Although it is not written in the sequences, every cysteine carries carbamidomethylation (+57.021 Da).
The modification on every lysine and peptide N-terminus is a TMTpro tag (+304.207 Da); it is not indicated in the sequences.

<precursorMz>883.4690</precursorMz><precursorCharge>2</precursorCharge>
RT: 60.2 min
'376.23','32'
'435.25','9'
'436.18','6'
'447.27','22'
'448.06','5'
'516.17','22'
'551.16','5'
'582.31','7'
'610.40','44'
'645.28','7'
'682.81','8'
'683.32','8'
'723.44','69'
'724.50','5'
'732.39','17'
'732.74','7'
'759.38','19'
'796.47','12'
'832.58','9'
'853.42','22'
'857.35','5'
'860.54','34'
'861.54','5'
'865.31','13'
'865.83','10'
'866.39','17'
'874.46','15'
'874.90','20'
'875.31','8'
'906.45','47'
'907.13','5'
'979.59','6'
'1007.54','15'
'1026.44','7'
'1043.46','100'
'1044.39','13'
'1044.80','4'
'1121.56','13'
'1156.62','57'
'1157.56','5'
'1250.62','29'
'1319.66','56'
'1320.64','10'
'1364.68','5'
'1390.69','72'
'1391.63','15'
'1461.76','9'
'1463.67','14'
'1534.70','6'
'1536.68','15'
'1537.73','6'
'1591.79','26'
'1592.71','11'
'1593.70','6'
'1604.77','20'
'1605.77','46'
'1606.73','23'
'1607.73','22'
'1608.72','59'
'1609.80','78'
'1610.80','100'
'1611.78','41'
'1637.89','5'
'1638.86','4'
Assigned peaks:
y4: 516.17
y5 +E: 645.28
y6 +N: 759.38
y7 +F: 906.45
y8 +H: 1043.46
y9 +L: 1156.62
y10 +Y: 1319.66
y11 +A: 1390.69
b1 +A: 376.23
b2 +A: 447.27
b3 +Y: 610.40
b4 +L: 723.44
b5 +H: 860.54
b6 +F: 1007.54
b7 +N: 1121.56
b8 +E: 1250.62
b9 +N: 1364.68
b9++: 682.81
b10 +V: 1463.67
b10++: 732.39
b11 +Q: 1591.79
b11++: 796.47
y8-NH3: 1026.44
a3: 582.31
a5: 832.58
a6: 979.59
precursor-H2O++: 874.46
b4 13C: 724.50
b5 13C: 861.54
y8 13C: 1044.39
y9 13C: 1157.56
y10 13C: 1320.64
y11 13C: 1391.63
b11 13C: 1592.71
Top hit: AAYLHFNENVQR 99%
Modifications: only the fixed ones
Molecular formula: C73[13C]7H121N21[15N]2O22
Calculated mass: 1764.9232 Da
Intensity explained: 59%
From protein: GH18 domain-containing protein (KY5_6635, A0A291QJM9)
Taxon: Streptomyces formicae

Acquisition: The sample was prepared from Streptomyces formicae. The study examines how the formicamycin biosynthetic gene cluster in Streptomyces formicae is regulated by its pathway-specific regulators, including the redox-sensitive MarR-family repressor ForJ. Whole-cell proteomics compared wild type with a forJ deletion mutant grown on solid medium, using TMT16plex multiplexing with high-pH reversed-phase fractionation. The sample: material: whole-cell biomass; medium: SFM agar; time: 5 days growth. Proteins were cut into peptides with trypsin. For these measurements the instrument was Orbitrap Eclipse and fragmentation was done by CID. Low-resolution MS/MS; allow 0.5 m/z on fragment masses.